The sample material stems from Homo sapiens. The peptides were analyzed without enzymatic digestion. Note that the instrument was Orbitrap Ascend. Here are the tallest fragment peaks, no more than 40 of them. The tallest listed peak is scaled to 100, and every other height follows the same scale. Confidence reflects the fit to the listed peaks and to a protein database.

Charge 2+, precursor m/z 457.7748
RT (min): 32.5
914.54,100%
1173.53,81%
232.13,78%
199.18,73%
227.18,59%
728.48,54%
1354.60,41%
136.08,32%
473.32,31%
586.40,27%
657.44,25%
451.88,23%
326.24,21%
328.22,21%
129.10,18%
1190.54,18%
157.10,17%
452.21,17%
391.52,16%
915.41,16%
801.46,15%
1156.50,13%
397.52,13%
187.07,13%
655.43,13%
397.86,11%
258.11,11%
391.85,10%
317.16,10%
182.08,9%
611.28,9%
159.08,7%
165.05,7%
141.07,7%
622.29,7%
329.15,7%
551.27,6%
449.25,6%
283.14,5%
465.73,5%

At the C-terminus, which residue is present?
It is leucine or isoleucine (L/I).

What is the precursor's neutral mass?
913.535 Da [(m/z − 1.00728) × 2].

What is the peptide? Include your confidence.
GEAALGKRL
Certainty: 99%
Not ruled out: none

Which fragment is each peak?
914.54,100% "p"
1173.53,81% "?"
232.13,78% "?"
199.18,73% "?"
227.18,59% "?"
728.48,54% "y7"
1354.60,41% "?"
136.08,32% "?"
473.32,31% "y4"
586.40,27% "y5"
657.44,25% "y6"
451.88,23% "?"
326.24,21% "?"
328.22,21% "?"
129.10,18% "?"
1190.54,18% "?"
157.10,17% "?"
452.21,17% "?"
391.52,16% "?"
915.41,16% "?"
801.46,15% "?"
1156.50,13% "?"
397.52,13% "?"
187.07,13% "b2"
655.43,13% "?"
397.86,11% "?"
258.11,11% "b3"
391.85,10% "?"
317.16,10% "?"
182.08,9% "?"
611.28,9% "?"
159.08,7% "a2"
165.05,7% "?"
141.07,7% "?"
622.29,7% "?"
329.15,7% "b4"
551.27,6% "?"
449.25,6% "?"
283.14,5% "?"
465.73,5% "?"

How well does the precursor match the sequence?
From the calculated m/z, 457.7745, an error of +0.6 ppm follows.